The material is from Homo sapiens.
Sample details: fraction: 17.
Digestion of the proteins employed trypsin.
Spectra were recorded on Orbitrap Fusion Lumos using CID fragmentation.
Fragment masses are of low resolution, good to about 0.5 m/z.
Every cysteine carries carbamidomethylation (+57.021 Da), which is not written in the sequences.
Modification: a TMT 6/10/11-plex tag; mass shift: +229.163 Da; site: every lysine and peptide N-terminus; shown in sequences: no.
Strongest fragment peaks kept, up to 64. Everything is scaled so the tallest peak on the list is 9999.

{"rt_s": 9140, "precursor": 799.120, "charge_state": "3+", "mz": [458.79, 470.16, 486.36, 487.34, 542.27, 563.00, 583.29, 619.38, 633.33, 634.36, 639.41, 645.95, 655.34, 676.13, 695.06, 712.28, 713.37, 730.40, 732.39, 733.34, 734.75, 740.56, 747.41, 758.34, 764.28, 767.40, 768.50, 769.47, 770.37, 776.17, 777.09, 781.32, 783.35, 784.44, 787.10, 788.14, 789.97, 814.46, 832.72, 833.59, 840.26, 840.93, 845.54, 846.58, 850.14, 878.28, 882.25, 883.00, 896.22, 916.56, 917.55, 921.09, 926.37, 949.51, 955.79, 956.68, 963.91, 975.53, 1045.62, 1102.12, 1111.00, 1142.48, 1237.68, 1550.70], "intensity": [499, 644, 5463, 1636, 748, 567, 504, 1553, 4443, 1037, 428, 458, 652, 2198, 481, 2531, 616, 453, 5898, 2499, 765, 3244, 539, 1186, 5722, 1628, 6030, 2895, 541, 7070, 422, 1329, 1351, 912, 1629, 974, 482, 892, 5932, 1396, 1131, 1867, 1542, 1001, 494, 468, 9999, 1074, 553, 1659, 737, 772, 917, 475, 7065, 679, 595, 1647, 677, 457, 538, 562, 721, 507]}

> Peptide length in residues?
Length: 19 residues.

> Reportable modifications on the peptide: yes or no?
Modified: yes (oxidation on M15).

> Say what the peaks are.
* 486.36 = y4
* 633.33 = y5 +M(ox)
* 732.39 = y6 +V
* 845.54 = y7 +L
* 916.56 = y8 +A
* 458.79 = y8^2
* 1045.62 = y9 +E
* 814.46 = y14^2
* 542.27 = b3 +IAQ
* 655.34 = b4 +L
* 768.50 = b5 +L
* 1237.68 = b9
* 619.38 = b9^2
* 676.13 = b10^2 +L
* 740.56 = b11^2 +E
* 776.17 = b12^2 +A
* 832.72 = b13^2 +L
* 882.25 = b14^2 +V
* 955.79 = b15^2 +M(ox)
* 975.53 = b7-H2O
* 1102.12 = b18-H2O^2
* 767.40 = b12-H2O^2 or b12-NH3^2
* 487.34 = y4 isotope
* 634.36 = y5 isotope
* 733.34 = y6 isotope
* 769.47 = b5 isotope
* 846.58 = y7 isotope
* 917.55 = y8 isotope

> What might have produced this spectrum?
1. IAQLLPQEDLEALVM(ox)PTLR [firm, 99%]

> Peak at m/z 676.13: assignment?
The ion b10^2 accounts for m/z 676.13: the first 10 residues (IAQLLPQEDL), charge 2+.

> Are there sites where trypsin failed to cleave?
None were missed.

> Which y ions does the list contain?
y4, y5, y6, y7, y8, y9 and y14.